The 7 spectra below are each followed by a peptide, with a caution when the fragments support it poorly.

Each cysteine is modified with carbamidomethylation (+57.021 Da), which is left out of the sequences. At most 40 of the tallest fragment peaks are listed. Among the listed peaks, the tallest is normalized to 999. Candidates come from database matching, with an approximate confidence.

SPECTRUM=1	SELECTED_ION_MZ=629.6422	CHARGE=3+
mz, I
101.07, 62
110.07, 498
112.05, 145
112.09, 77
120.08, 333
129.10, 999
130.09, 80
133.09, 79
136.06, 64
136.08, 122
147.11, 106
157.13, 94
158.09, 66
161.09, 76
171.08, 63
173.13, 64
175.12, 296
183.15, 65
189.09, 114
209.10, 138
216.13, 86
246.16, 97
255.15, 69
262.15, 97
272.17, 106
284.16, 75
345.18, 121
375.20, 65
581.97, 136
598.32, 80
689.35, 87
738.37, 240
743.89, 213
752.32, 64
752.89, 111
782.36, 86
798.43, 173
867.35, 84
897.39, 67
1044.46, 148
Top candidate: TS(ph)LPGHGTRTPVGSWPR with an M+1 precursor (confidence 0.90)
Identified fragments: 110.07 (immonium H), 112.09 (immonium R-NH3), 158.09 (y1-NH3), 171.08 (b2-H3PO4), 175.12 (y1), 255.15 (y2-NH3), 272.17 (y2), 284.16 (b3-H3PO4), 598.32 (y11-H2O^2+), 743.89 (y14-H2O^2+), 752.89 (y14^2+), 798.43 (y7)

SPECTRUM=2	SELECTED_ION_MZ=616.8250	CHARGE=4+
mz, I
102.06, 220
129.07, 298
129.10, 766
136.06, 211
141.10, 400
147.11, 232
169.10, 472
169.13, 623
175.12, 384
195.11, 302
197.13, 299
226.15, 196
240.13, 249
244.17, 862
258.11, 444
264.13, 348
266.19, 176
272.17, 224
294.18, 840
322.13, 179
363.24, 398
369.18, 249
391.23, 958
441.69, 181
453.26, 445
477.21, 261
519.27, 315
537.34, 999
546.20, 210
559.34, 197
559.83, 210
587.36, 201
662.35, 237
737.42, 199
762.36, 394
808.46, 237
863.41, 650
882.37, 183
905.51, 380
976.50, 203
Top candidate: unassigned

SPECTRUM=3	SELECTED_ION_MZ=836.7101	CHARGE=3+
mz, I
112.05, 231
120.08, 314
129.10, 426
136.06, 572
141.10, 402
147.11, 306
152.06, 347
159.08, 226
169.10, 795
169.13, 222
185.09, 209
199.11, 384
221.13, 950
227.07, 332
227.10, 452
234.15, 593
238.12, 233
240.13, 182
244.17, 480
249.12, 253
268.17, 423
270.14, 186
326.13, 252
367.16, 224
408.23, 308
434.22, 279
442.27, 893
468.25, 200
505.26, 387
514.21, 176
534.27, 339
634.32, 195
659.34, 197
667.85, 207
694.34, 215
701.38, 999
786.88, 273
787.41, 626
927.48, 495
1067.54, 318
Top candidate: SAASATTDDDGAGNGLVS(ph)PDALPPTK (confidence 0.45)
Identified fragments: 129.10 (y1-H2O), 147.11 (y1), 159.08 (b2), 442.27 (y4)

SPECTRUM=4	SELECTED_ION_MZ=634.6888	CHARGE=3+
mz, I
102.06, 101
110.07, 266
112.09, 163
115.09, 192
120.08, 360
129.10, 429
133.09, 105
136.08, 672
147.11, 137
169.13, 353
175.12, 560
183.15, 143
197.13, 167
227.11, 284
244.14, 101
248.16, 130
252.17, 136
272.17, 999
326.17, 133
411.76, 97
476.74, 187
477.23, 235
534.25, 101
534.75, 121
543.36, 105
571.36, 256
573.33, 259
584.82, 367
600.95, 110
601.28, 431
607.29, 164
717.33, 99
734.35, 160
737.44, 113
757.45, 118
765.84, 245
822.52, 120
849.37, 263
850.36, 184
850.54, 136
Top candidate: unassigned

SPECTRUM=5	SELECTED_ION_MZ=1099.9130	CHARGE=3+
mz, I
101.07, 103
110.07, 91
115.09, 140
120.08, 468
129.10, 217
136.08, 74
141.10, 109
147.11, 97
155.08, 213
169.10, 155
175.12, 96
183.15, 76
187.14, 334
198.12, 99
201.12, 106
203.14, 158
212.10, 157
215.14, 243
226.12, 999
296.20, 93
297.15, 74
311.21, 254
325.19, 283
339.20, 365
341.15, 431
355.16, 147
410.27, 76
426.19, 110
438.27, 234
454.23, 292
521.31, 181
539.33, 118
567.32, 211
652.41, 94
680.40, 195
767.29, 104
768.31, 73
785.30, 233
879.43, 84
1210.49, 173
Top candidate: unknown

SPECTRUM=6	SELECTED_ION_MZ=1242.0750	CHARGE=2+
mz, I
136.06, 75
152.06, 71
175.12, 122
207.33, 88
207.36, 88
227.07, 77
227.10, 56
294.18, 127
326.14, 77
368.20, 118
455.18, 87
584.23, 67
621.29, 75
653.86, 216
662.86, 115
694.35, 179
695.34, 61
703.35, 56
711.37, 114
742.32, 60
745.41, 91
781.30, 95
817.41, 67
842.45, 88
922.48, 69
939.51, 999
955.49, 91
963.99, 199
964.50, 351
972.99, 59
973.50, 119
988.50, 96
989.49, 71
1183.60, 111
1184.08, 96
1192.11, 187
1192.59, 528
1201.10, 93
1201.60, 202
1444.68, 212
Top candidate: no reliable match

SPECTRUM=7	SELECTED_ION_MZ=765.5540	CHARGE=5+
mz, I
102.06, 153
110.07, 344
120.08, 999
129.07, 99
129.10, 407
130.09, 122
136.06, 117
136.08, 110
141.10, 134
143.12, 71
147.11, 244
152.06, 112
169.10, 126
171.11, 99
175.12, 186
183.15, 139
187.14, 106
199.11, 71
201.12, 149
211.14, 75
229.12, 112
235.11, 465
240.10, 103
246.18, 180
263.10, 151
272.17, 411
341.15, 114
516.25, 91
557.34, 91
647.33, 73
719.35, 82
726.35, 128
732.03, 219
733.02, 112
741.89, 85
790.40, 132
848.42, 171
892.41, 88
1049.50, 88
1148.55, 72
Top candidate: unassigned

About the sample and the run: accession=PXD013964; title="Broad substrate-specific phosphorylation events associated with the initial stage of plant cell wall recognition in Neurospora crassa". The material is from Neurospora crassa. The peptides result from digestion with trypsin. Spectrometer: Q Exactive.